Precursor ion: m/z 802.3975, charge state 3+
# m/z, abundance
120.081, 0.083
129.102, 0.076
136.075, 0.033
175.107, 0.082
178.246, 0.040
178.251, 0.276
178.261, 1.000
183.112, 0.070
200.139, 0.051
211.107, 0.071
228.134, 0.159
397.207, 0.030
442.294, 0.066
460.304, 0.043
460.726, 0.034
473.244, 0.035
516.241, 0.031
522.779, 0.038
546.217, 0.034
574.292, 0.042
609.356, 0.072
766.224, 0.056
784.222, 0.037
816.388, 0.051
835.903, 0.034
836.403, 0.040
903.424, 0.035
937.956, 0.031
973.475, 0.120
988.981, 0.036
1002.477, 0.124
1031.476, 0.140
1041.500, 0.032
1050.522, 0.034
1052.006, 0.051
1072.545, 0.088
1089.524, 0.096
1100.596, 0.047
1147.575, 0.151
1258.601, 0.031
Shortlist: {"LNPDGFEKAASQPGELKDWFVG": "60%"}
Precursor neutral mass: 2404.171 Da
Ions assigned: b2 at 228.13 | y10 at 1147.58 | y20^2 at 1089.52 | immonium F at 120.08 | y2 at 175.11 | b2-NH3 at 211.11 | a2 at 200.14 | y10^2 at 574.29 | int. PDGFE at 546.22 | y9 at 1050.52 | b12 at 1258.60 | int. PGEL at 397.21

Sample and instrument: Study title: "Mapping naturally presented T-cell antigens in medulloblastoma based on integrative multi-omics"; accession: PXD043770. The sample was sourced from Homo sapiens. These are peptides measured without any protease digest. Mass spectrometer: Orbitrap Fusion Lumos. Fragmentation method: HCD.